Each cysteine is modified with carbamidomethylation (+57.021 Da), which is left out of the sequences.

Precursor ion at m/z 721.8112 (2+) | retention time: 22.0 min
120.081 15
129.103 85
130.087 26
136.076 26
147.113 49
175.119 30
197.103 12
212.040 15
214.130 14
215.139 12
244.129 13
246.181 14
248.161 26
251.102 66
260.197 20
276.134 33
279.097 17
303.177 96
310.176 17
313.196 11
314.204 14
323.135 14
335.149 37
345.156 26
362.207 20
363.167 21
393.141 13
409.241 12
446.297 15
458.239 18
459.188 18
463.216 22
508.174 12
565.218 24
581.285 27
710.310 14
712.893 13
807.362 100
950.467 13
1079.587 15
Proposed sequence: DYNDKPYEDQR (near certain)
Modifications: none
Chemical formula: C61H87N17O24
Calculated monoisotopic mass: 1441.6110 Da
Precursor mass error: -2.2 ppm
Matched intensity: 35%
Interpreted peaks: 175.119: y1, 303.177: y2, 710.310: y5, 807.362: y6, 279.097: b2, 393.141: b3, 251.102: a2, 136.076: imm Y

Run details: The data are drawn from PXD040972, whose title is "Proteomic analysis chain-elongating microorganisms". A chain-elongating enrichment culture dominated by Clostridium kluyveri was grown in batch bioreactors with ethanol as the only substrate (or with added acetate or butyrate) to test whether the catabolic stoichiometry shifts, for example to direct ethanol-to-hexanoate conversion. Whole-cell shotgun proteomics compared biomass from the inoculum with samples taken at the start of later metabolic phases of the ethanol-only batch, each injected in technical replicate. The sample: organism: Clostridium kluyveri-dominated enrichment culture; material: cell pellet; medium: mineral medium. Proteins were digested with trypsin. These are HCD spectra acquired on Q Exactive.